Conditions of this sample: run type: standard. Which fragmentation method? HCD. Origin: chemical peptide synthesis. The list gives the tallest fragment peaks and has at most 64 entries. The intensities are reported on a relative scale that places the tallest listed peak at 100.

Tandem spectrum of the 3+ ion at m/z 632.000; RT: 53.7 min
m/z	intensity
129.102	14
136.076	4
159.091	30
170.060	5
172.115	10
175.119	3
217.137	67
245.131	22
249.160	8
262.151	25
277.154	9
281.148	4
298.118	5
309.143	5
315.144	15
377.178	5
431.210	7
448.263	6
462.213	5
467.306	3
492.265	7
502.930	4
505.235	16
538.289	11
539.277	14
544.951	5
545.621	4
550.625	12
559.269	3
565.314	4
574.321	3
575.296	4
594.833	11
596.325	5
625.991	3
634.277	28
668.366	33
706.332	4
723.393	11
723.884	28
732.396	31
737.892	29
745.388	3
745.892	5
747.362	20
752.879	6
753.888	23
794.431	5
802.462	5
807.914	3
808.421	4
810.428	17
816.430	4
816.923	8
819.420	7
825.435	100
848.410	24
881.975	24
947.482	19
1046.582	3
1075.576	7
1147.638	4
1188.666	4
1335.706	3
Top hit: MLWQFLKVTLEQDSR (99%)
PTMs: none
Explained intensity: 75%
Bonds covered: 14 of 14
Peak assignments: 159.091 -> imm W, 175.119 -> y1, 217.137 -> a2, 245.131 -> b2, 262.151 -> y2, 315.144 -> int. WQ, 377.178 -> y3, 431.210 -> b3, 462.213 -> int. WQF, 505.235 -> y4, 538.289 -> y9^2+, 550.625 -> y13^3+, 559.269 -> b4, 565.314 -> b9-18^2+, 574.321 -> b9^2+, 575.296 -> int. LWQF, 594.833 -> y10^2+, 625.991 -> precursor-18^3+, 634.277 -> y5, 668.366 -> y11^2+, 706.332 -> b5, 723.393 -> y12-18^2+, 723.884 -> y12-17^2+, 732.396 -> y12^2+, 747.362 -> y6, 807.914 -> b13-18^2+, 808.421 -> b13-18^2+ isotope, 816.430 -> y13-18^2+, 816.923 -> b13^2+, 819.420 -> b6, 825.435 -> y13^2+, 848.410 -> y7, 881.975 -> y14^2+, 947.482 -> y8, 1046.582 -> b8, 1075.576 -> y9, 1147.638 -> b9, 1188.666 -> y10